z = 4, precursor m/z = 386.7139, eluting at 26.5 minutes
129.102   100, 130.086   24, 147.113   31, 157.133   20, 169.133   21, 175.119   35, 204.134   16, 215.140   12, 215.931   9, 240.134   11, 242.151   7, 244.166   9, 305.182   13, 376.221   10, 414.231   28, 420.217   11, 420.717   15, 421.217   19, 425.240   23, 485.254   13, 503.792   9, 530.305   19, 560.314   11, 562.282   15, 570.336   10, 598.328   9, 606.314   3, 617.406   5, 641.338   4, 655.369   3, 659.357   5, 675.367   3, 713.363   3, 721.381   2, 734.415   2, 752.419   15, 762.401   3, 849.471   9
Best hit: DAKVPSPPPGHKWK [fairly high]
Error: -2.7 ppm
Bonds covered: 5 of 13
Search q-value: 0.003
Source protein: DNA topoisomerase 1 (Top1, Q04750)
Protein positions: 391-404
Order not fixed by the main ion series: D1-V4, P5-P7, G10-W13
Peak assignments: 129.102 [y1-H2O+] | 130.086 [y1-NH3+] | 147.113 [y1+] | 414.231 [b4+] | 425.240 [y7++] | 606.314 [int(PGHKW)] | 655.369 [y5+] | 752.419 [y6+] | 849.471 [y7+]

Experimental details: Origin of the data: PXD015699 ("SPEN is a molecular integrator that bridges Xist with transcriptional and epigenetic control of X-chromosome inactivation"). Species sampled: Mus musculus. Conditions of this sample: material: nuclear extract; extract: GFP-trap immunoprecipitate. Protease used: trypsin. Fragmentation: HCD; instrument: Q Exactive HF-X.